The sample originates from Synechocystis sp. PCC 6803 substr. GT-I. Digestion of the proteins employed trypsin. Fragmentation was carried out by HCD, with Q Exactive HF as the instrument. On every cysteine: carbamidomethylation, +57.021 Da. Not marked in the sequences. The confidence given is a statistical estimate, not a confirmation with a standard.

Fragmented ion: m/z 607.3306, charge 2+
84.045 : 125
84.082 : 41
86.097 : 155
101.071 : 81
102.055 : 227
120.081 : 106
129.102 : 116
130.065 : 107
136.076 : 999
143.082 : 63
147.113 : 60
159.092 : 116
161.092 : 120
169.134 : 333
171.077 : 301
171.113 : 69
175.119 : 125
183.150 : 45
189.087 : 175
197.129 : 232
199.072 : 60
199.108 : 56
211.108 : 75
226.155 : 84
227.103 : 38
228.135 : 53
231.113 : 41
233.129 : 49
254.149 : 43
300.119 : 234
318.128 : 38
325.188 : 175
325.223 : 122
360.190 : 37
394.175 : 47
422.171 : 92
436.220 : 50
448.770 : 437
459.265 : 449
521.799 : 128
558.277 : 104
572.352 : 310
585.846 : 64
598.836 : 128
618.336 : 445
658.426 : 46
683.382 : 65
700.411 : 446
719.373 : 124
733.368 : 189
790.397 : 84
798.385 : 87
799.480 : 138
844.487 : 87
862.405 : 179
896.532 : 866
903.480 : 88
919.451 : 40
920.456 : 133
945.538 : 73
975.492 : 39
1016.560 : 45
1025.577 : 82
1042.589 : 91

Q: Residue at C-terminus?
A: Arginine (R).

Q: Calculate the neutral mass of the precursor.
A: Neutral mass: 1212.647 Da; formula: (m/z − 1.00728) × 2.

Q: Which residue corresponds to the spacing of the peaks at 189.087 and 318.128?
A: That is a gap of 129.041, so it matches glutamate (E) (residue mass 129.043).

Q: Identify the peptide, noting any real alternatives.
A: TSEPVQLGNLR (confidence 99%)

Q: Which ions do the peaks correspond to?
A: 896.53 -> y8+; 459.27 -> y4+; 700.41 -> y6+; 448.77 -> y8++; 572.35 -> y5+; 171.08 -> b2-H2O+; 300.12 -> b3-H2O+; 102.06 -> immonium E; 325.19 -> internal PVQ; 189.09 -> b2+; 86.10 -> immonium L/I; 799.48 -> y7+; 175.12 -> y1+; 84.05 -> immonium E-H2O; 161.09 -> a2+; 1025.58 -> y9+; 101.07 -> immonium Q; 683.38 -> y6-NH3+; 318.13 -> b3+

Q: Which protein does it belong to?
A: Slr1624 protein (slr1624, P74339), residues 52 to 62.

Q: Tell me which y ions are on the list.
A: y1, y4, y5, y6, y7, y8 and y9.